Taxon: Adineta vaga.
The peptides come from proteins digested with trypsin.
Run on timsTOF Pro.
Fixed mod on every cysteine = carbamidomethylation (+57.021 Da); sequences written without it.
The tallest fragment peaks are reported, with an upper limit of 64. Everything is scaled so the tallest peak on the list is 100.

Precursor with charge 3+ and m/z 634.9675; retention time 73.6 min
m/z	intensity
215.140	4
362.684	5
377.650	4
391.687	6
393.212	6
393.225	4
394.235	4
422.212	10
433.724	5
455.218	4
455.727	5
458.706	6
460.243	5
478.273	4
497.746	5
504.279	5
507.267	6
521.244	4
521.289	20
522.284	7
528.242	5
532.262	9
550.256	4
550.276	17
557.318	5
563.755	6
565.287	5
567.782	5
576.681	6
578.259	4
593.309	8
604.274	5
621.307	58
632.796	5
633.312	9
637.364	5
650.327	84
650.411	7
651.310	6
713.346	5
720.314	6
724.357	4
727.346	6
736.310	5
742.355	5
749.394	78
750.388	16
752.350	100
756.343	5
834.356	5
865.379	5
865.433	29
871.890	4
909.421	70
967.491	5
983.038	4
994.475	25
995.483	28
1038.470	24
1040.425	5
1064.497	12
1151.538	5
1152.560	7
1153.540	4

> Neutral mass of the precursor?
1901.881 Da, the result of (m/z minus 1.00728) times 3.

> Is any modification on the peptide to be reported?
None.

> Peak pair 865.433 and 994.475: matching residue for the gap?
Observed 129.042, residue mass 129.043, matched to glutamate (E).

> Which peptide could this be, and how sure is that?
1) NHGIGAAMLECVEQFAR (99%)

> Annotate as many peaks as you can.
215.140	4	unknown
362.684	5	unknown
377.650	4	unknown
391.687	6	unknown
393.212	6	unknown
393.225	4	y3
394.235	4	unknown
422.212	10	b4
433.724	5	unknown
455.218	4	y7^2
455.727	5	unknown
458.706	6	unknown
460.243	5	unknown
478.273	4	unknown
497.746	5	b10^2
504.279	5	unknown
507.267	6	unknown
521.244	4	unknown
521.289	20	y4
522.284	7	unknown
528.242	5	unknown
532.262	9	b6-H2O
550.256	4	unknown
550.276	17	b6
557.318	5	unknown
563.755	6	unknown
565.287	5	unknown
567.782	5	unknown
576.681	6	unknown
578.259	4	unknown
593.309	8	unknown
604.274	5	b7-NH3
621.307	58	b7
632.796	5	y10-H2O^2
633.312	9	unknown
637.364	5	unknown
650.327	84	y5
650.411	7	unknown
651.310	6	unknown
713.346	5	unknown
720.314	6	unknown
724.357	4	a8
727.346	6	unknown
736.310	5	unknown
742.355	5	unknown
749.394	78	y6
750.388	16	unknown
752.350	100	b8
756.343	5	unknown
834.356	5	unknown
865.379	5	unknown
865.433	29	b9
871.890	4	unknown
909.421	70	y7
967.491	5	unknown
983.038	4	unknown
994.475	25	b10
995.483	28	b10 13C
1038.470	24	y8
1040.425	5	unknown
1064.497	12	unknown
1151.538	5	y9
1152.560	7	unknown
1153.540	4	unknown

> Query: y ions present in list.
y3, y4, y5, y6, y7, y8 and y9.

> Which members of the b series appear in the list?
b4, b6, b7, b8, b9 and b10.

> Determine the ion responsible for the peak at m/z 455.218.
Ion y7^2 is the peak at m/z 455.218: the last 7 residues (CVEQFAR), charge 2+.